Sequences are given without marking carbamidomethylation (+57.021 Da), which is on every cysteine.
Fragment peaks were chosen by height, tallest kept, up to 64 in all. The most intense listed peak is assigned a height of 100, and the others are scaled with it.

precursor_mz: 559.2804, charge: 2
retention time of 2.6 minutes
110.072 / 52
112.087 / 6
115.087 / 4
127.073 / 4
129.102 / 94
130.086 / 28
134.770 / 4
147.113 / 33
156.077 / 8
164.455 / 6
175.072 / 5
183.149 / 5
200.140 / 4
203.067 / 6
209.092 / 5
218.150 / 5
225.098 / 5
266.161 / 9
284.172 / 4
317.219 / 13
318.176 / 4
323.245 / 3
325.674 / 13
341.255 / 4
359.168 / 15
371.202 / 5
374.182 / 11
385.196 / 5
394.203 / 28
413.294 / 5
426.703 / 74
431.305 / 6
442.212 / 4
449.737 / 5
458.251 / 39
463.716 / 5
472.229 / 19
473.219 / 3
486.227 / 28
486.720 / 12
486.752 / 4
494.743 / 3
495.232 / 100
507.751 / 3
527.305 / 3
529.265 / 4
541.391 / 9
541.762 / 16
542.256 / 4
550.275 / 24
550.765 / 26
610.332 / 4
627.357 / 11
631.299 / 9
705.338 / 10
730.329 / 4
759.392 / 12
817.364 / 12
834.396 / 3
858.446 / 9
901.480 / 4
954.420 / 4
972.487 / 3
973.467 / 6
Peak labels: 147.113 (y1 +K); 284.172 (y2 +H); 371.202 (y3 +S); 527.305 (y4 +R); 759.392 (y6 +MT); 458.251 (y7++ +R); 203.067 (b2 +SD); 359.168 (b3 +R); 374.182 (b6++ +MTR); 834.396 (b7 +S); 486.227 (b8++ +H); 129.102 (y1-H2O); 130.086 (y1-NH3); 266.161 (y2-H2O); 449.737 (y7-NH3++); 730.329 (b6-NH3); 817.364 (b7-NH3); 954.420 (b8-NH3); 175.072 (a2); 550.275 (precursor-H2O++); 550.765 (precursor-NH3++); 110.072 (imm. H); 112.087 (imm. R-NH3)
Top hit: SDRMTRSHK
Probability correct: 99%
Chemical formula: C43H76N18O15S
Calculated mass: 1116.5458 Da
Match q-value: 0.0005
Protein match: Sorting nexin-6 (Snx6, Q6P8X1)
Protein positions: 231-239
Precursor neutral mass: 1116.546 Da
Order not fixed by the main ion series: S1-D2, M4-T5
Further peaks fit a co-eluting peptide: KRNLDSSGNK (2+, m/z 559.80): 318.176 (y3); 627.357 (b5); 858.446 (b8); 972.487 (b9)

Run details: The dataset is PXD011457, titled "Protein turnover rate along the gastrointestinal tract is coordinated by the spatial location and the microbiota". Species: Mus musculus. The sample: fraction: SAX fraction pH 11. Proteolysis was carried out with trypsin. Fragmentation mode: HCD.